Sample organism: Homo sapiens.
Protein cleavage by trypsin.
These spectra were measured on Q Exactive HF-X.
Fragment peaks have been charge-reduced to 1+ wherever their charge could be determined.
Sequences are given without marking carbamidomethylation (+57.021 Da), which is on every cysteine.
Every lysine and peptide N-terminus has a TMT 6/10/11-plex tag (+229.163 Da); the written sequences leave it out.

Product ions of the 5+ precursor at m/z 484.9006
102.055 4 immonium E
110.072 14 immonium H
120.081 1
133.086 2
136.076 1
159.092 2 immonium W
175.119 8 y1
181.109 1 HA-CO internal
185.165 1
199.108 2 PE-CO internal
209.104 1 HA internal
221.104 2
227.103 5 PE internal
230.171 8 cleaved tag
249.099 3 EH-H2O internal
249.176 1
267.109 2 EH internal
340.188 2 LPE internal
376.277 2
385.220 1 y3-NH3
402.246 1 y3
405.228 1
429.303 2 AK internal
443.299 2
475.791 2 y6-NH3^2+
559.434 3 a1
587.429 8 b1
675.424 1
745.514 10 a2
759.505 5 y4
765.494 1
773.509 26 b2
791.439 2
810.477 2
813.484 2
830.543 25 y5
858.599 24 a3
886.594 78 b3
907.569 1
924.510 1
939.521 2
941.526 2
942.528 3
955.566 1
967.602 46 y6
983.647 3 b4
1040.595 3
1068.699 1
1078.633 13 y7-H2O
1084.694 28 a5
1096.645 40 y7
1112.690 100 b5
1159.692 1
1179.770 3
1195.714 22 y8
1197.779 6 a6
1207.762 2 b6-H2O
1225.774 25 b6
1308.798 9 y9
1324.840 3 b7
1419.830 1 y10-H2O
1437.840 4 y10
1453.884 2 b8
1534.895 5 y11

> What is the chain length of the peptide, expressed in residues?
Residue count: 14.

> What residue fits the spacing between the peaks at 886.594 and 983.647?
The interval measures 97.053 and matches proline (P), residue mass 97.053.

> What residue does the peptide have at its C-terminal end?
Arginine, i.e. R.

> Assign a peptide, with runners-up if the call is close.
1. KWLPELVEHAKNLR, probability 0.99

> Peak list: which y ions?
y1, y3, y4, y5, y6, y7, y8, y9, y10 and y11.

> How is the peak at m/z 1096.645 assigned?
The identity of the m/z 1096.645 peak is y7: the last 7 residues (EHAKNLR), charge 1+.

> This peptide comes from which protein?
Methylmalonate-semialdehyde/malonate-semialdehyde dehydrogenase [acylating], mitochondrial (ALDH6A1, Q02252), residues 331 to 344.